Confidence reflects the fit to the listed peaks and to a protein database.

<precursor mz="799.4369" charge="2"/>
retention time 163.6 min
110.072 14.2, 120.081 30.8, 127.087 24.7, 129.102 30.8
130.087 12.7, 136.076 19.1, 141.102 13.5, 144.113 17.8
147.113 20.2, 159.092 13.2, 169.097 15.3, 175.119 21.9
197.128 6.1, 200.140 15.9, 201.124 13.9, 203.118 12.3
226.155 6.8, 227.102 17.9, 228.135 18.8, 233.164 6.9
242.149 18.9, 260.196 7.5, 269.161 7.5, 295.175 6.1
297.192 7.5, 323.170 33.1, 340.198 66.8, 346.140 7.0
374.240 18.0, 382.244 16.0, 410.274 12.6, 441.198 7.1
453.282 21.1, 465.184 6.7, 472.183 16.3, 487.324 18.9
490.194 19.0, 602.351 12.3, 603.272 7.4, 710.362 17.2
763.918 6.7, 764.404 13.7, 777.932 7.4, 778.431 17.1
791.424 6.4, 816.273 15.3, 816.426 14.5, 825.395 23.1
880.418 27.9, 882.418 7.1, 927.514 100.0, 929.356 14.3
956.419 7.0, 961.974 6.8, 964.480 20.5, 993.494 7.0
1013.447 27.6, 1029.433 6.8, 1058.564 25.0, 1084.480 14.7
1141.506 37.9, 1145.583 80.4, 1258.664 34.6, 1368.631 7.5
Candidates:
#1 [+43.0058]-APKISMPEVDLNLK: 70%
#2 APK[+43.0058]ISMPEVDLNLK: 25%
Positional isomers that this scan does not fully resolve.
Taxon: Homo sapiens
Precursor neutral mass: 1596.859 Da
Matched peaks, assuming the first:
129.10,y1-H2O
130.09,y1-NH3
147.11,y1
200.14,int LN-CO
201.12,int IS
226.16,int PK
227.10,int PE
228.14,int LN
260.20,y2
323.17,b3-NH3
340.20,b3
374.24,y3
441.20,int PEVD
453.28,b4
487.32,y4
602.35,y5
880.42,b8-NH3
927.51,y8
1145.58,y10
1258.66,y11

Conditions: Sample origin: Homo sapiens. Experimental condition: strain: LoVo. enzyme=trypsin. Ion dissociation was performed by HCD.